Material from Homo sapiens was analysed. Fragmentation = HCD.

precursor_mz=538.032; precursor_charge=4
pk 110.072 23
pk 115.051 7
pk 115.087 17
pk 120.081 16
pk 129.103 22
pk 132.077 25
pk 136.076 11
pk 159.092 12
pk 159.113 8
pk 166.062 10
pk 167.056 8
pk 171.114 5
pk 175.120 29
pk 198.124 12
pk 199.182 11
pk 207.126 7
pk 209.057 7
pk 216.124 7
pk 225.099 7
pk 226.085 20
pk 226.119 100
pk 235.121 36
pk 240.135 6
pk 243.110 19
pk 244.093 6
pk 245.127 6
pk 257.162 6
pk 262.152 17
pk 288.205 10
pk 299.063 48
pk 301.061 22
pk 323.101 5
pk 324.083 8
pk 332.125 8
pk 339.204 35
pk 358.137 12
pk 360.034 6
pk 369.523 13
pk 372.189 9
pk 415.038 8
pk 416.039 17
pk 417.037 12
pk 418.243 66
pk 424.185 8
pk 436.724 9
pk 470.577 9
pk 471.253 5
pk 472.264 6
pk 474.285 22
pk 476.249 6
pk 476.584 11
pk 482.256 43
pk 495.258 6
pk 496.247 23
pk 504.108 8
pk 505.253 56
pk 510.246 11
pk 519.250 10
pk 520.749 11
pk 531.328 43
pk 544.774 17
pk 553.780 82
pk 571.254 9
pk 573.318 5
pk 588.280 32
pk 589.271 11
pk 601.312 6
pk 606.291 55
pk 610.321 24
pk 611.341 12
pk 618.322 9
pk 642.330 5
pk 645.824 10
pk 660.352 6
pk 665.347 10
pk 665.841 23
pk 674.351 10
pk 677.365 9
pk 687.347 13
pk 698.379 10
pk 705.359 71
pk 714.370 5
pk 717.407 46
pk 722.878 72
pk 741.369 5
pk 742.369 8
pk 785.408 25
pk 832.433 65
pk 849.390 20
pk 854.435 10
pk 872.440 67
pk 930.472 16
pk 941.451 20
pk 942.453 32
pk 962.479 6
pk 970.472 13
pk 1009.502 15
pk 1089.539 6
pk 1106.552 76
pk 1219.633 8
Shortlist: {"KQDFSVPQLPHSSSHWLR": "99%"}
Mods: none; Molecular formula: C97H145N29O27; Calculated monoisotopic mass: 2148.0865 Da; Bonds covered: 15 of 17; Organism: Homo sapiens; Precursor neutral mass: 2148.099 Da; Order taken from the database: K1-Q2, F4-S5
Ions assigned: 175.120 is y1 +R; 288.205 is y2 +L; 474.285 is y3 +W; 611.341 is y4 +H; 698.379 is y5 +S; 785.408 is y6 +S; 872.440 is y7 +S; 436.724 is y7++; 1009.502 is y8 +H; 505.253 is y8++; 1106.552 is y9 +P; 553.780 is y9++; 369.523 is y9+++; 1219.633 is y10 +L; 610.321 is y10++; 674.351 is y11++ +Q; 722.878 is y12++ +P; 482.256 is y12+++; 257.162 is b2 +KQ; 372.189 is b3 +D; 606.291 is b5 +FS; 705.359 is b6 +V; 930.472 is b8 +PQ; 854.435 is y7-H2O; 496.247 is y8-H2O++; 544.774 is y9-H2O++; 601.312 is y10-H2O++; 665.347 is y11-H2O++; 665.841 is y11-NH3++; 714.370 is y12-NH3++; 240.135 is b2-NH3; 588.280 is b5-H2O; 687.347 is b6-H2O; 677.365 is a6; 198.124 is PQ-CO internal; 207.126 is PH-CO internal; 225.099 is HS internal; 226.119 is PQ internal; 235.121 is PH internal; 244.093 is QD internal; 339.204 is PQL internal; 573.318 is PQLPH internal; 660.352 is PQLPHS internal; 110.072 is immonium H; 120.081 is immonium F; 159.092 is immonium W